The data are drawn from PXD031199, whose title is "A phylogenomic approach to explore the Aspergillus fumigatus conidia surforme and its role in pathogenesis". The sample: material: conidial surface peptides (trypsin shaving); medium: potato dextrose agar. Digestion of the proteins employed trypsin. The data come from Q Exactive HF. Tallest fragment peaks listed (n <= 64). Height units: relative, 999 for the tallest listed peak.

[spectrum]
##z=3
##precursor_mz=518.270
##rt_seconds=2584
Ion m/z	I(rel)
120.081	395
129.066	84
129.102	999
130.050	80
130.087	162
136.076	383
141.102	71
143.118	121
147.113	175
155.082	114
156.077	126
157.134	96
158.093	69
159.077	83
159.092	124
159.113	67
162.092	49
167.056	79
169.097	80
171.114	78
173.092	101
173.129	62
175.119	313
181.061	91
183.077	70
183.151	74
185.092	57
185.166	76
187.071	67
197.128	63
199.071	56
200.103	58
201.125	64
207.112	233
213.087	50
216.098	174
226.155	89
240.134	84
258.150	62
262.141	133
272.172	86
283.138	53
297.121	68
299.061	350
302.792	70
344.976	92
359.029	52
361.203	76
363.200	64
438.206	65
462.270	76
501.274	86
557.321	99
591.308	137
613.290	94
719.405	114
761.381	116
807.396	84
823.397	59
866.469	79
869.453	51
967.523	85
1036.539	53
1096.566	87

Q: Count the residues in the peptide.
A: 14 residues long.

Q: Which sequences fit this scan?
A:
1) GAISQETFKEVSTR, probability 0.99

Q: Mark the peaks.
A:
120.081: imm(F)
129.066: b2+
158.093: y1-NH3+
175.119: y1+
363.200: y3+
462.270: y4+
591.308: y5+
719.405: y6+
866.469: y7+
967.523: y8+
1096.566: y9+